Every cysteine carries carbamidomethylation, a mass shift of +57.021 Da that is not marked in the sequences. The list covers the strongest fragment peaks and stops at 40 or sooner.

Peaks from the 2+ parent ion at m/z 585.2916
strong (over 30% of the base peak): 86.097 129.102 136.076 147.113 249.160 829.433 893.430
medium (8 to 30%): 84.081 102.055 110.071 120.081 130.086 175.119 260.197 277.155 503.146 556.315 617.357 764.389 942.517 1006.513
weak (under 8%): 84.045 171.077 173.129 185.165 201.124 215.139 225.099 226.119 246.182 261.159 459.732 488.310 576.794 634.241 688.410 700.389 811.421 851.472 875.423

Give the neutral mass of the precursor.
Evaluating 2 × (m/z − 1.00728) gives 1168.569 Da.

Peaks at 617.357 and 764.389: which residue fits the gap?
A difference of 147.032 is observed; it matches methionine (M) with oxidation, residue mass 147.035.

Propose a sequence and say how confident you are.
YLEM[+15.9949]EDLIK
Est. probability: 0.99

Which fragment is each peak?
* 84.05 = immonium E-H2O
* 84.08 = immonium K-NH3
* 86.10 = immonium L/I
* 102.06 = immonium E
* 129.10 = y1-H2O
* 130.09 = y1-NH3
* 136.08 = immonium Y
* 147.11 = y1
* 249.16 = a2
* 260.20 = y2
* 277.16 = b2
* 488.31 = y4
* 617.36 = y5
* 700.39 = y6-CH4SO
* 764.39 = y6
* 829.43 = y7-CH4SO
* 875.42 = y7-H2O
* 893.43 = y7
* 942.52 = y8-CH4SO
* 1006.51 = y8

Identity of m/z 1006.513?
Identity of m/z 1006.513: y8 - the last 8 residues (LEMEDLIK), charge 1+.

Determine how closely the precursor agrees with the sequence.
A theoretical m/z of 585.2916 puts the error at +0.1 ppm.

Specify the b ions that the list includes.
b2.

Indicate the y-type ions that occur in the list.
y1, y2, y4, y5, y6, y7 and y8.